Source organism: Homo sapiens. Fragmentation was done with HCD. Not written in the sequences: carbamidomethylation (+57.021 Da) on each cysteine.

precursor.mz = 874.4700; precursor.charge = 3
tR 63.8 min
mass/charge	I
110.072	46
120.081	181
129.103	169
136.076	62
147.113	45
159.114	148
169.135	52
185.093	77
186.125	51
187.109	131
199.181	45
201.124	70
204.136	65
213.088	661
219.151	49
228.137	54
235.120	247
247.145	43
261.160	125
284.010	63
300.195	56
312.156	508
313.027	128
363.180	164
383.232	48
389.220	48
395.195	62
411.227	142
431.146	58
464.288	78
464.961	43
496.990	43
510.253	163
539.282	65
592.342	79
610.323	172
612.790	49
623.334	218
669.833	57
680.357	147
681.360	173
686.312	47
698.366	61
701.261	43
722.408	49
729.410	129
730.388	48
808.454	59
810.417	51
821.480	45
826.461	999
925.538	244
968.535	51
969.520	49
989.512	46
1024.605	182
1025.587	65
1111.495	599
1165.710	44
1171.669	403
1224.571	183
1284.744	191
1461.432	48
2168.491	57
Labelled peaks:
826.461 → y7
213.088 → b2
1111.495 → b11
312.156 → b3
1171.669 → y10
235.120 → int(PH)
925.538 → y8
623.334 → int(PHQFI)
1284.744 → y11
1224.571 → b12
1024.605 → y9
120.081 → immonium F
681.360 → b7
610.323 → b6
129.103 → y1-H2O
363.180 → int(PHQ)
159.114 → y3 2+
680.357 → int(PHQFIG)
411.227 → b4
187.109 → y2-NH3
729.410 → y6
261.160 → int(IF)
592.342 → y5
464.288 → y4
185.093 → a2
539.282 → b5
204.136 → y2
431.146 → int(EDAD)
300.195 → y3-NH3
228.137 → int(VQ)
186.125 → y2-H2O
219.151 → int(FV-CO)
389.220 → int(QFI)
383.232 → a4
110.072 → immonium H
147.113 → y1
247.145 → int(FV)
Leading candidate: PDVVQAAEDADILIFVVPHQFIGK, probable, 90%
Modifications: none; Chemical formula: C122H189N29O35; Theoretical neutral mass: 2620.3901 Da; Precursor mass error: -0.7 ppm; Intensity explained: 81%; Bonds covered: 19 of 23